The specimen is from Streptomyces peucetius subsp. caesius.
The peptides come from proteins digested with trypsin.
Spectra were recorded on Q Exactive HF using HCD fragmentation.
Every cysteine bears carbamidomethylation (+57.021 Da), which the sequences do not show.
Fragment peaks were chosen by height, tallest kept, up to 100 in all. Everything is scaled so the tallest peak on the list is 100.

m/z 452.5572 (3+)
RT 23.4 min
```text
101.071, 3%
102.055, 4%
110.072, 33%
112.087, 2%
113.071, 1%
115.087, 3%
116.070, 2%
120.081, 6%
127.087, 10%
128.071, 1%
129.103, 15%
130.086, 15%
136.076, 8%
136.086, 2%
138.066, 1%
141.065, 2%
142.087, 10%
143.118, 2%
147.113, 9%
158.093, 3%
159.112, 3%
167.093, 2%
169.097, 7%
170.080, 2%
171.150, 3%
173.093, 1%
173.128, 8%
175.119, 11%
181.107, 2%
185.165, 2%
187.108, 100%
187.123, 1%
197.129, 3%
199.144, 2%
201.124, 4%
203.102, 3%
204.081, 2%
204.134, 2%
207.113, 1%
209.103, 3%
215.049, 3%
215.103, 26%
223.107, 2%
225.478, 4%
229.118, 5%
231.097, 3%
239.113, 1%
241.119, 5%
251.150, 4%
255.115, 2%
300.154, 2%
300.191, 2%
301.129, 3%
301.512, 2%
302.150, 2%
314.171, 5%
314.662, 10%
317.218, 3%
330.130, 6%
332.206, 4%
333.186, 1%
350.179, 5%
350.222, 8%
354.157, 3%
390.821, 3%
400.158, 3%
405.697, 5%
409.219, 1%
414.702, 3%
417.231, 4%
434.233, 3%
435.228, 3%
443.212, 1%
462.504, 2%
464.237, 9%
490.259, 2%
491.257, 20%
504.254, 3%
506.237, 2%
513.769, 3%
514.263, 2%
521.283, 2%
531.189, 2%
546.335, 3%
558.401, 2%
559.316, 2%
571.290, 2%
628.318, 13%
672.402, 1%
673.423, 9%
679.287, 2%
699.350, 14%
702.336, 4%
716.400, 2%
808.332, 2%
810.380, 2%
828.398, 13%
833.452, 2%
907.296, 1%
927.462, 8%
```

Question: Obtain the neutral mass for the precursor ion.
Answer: The value is 1354.650 Da, the product of (m/z − 1.00728) and 3.

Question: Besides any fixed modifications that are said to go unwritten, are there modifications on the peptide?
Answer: None to report.

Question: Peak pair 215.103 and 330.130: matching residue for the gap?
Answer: It works out to 115.027, which fits aspartate (D) (residue mass 115.027).

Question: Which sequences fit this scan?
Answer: DVDVVEAHGTGTR
Probability: 99%

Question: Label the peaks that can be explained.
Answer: 102.055 imm(E), 110.072 imm(H), 112.087 imm(R-NH3), 158.093 y1-NH3, 171.150 int VV-CO, 175.119 y1, 181.107 int AH-CO, 187.108 a2, 199.144 int VV, 201.124 int VE-CO, 209.103 int AH, 215.103 b2, 229.118 int VE, 300.154 int VEA, 314.171 int VDV, 314.662 y6++, 330.130 b3, 333.186 y3, 350.179 y7++, 405.697 y8-H2O++, 414.702 y8++, 434.233 y4, 443.212 int DVVE, 464.237 y9++, 491.257 y5, 513.769 y10++, 571.290 y11++, 628.318 y6, 699.350 y7, 810.380 y8-H2O, 828.398 y8, 927.462 y9

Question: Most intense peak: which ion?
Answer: The peak at m/z 187.108 is assigned to a2, which represents the first 2 residues (DV), charge 1+, minus CO.

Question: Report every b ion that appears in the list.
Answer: b2 and b3.

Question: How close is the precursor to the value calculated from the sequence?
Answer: With a calculated m/z of 452.5565, the error comes to +1.5 ppm.